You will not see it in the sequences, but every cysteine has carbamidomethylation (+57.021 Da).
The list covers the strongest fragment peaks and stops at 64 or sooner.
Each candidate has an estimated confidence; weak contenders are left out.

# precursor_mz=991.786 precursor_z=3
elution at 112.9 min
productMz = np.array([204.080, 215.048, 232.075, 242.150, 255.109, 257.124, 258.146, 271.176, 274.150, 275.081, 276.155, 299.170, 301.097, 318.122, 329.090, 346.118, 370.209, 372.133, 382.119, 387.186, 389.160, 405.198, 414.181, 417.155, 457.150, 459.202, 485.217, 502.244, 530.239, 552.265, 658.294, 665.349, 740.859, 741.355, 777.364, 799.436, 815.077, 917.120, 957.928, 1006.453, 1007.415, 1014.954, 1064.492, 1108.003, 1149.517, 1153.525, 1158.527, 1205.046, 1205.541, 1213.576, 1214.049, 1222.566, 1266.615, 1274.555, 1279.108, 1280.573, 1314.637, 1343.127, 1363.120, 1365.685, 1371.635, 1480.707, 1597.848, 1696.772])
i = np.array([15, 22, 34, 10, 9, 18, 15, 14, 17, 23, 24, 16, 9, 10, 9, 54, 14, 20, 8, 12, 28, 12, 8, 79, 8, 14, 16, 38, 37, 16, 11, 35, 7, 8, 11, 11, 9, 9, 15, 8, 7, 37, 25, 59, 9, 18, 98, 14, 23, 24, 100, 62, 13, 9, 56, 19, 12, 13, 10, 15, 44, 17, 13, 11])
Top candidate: ACGGAIQTSVNSMTDDVLGRCDLFEEK
Estimated confidence: 0.99
Other contenders: -
Modified residues: only the fixed ones
Formula: C121H197N35O46S3
Explained intensity: 76%
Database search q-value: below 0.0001
Source protein: T-complex protein 1 subunit eta (NEMVEDRAFT_v1g238513, A7RIF0)
Position in protein: 324-350
Organism: Nematostella vectensis
Observed mass: 2972.336 Da
Explained peaks: y21-NH3^2 at 1214.049; y20^2 at 1158.527; b5 at 417.155; y21^2 at 1222.566; y19^2 at 1108.003; y22^2 at 1279.108; b4 at 346.118; y25^2 at 1371.635; a6 at 502.244; b6 at 530.239; y17^2 at 1014.954; y5 at 665.349; b2 at 232.075; a5 at 389.160; y18^2 at 1064.492; y2 at 276.155; internal CGG at 275.081; y9 at 1153.525; y12 at 1480.707; y4 at 552.265; internal GGAI at 299.170; y11 at 1365.685; y16^2 at 957.928; y2-H2O at 258.146; a2 at 204.080; internal GAIQ at 370.209; y10 at 1266.615; y24^2 at 1343.127; y3-H2O at 387.186; y3 at 405.198; y14 at 1696.772; b7 at 658.294; a4 at 318.122; internal IQ at 242.150; y25-NH3^2 at 1363.120; y20-H2O^2 at 1149.517; y12^2 isotope at 741.355; y12^2 at 740.859

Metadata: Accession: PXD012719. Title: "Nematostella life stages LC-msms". The sample was obtained from Nematostella vectensis. Proteins were subjected to digestion with trypsin. Fragmentation: HCD; instrument: Q Exactive.